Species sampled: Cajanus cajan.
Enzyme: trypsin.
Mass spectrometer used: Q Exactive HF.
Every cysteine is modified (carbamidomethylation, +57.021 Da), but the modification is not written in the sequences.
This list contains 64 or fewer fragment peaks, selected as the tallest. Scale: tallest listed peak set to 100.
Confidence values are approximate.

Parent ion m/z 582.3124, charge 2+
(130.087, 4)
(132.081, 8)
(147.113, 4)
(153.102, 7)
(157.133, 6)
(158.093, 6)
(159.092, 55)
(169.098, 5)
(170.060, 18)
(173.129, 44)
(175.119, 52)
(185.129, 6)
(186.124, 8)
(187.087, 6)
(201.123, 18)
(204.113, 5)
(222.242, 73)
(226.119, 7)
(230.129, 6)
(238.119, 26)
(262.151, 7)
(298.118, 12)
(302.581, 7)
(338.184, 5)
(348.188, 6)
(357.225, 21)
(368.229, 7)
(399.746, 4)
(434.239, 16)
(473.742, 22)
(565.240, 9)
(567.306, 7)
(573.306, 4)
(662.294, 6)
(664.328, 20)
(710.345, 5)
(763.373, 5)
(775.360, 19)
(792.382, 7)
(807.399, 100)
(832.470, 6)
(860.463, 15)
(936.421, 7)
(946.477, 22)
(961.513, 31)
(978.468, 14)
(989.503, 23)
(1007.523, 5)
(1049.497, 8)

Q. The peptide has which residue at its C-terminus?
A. That is arginine (R).

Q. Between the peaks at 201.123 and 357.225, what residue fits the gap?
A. The residue mass of arginine (R) is 156.101, which matches the gap of 156.102.

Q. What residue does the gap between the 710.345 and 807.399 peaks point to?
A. The difference is 97.054, which corresponds to proline (P), residue mass 97.053.

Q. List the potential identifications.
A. SIRPTFSAER (confidence 98%)

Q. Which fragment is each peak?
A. 175.119 (y(1)), 710.345 (y(6)), 807.399 (y(7)), 201.123 (b(2)), 357.225 (b(3)), 860.463 (b(8)), 989.503 (b(9)), 158.093 (y(1)-NH3), 946.477 (y(8)-NH3), 473.742 (y(8)-NH3(2+)), 173.129 (a(2)), 832.470 (a(8)), 961.513 (a(9)), 573.306 (precursor-H2O(2+))

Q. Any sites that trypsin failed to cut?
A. No.

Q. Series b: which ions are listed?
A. b2, b3, b8 and b9.